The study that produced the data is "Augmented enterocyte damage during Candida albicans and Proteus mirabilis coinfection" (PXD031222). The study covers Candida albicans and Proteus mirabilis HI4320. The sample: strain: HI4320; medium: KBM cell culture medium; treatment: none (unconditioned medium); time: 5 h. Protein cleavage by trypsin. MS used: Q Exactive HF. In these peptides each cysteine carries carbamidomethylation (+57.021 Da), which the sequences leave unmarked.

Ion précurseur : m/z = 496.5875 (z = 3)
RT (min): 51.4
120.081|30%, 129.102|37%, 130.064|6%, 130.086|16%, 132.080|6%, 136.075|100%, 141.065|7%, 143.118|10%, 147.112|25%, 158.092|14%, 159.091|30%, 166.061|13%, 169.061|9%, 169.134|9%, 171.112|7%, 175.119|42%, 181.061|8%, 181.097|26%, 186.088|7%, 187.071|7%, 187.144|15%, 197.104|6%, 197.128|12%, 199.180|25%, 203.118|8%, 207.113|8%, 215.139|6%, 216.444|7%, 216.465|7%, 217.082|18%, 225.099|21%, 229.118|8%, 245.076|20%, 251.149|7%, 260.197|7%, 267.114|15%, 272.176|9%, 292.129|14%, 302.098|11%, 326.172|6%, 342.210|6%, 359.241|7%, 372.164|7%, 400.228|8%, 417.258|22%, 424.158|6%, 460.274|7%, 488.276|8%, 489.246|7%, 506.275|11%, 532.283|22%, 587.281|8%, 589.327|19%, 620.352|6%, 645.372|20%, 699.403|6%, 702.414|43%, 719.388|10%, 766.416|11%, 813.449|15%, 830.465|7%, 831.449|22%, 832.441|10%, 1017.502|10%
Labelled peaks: 175.119 y1, 417.258 y3, 532.283 y4, 645.372 y5, 831.449 y6, 1017.502 y8, 158.092 y1-NH3, 400.228 y3-NH3, 199.180 a2, 302.098 internal-DEG, 159.091 W immonium
Putative peptide: IIDEGEWIDNKR
Confidence: near certain, 99%
Could also be: n/a
Mods: none | Elemental formula: C65H102N18O22 | Calculated mass: 1486.7416 Da | Matched intensity: 24% | Observed mass: 1486.741 Da | Order taken from the database: I1-E4, G5-E6, N10-K11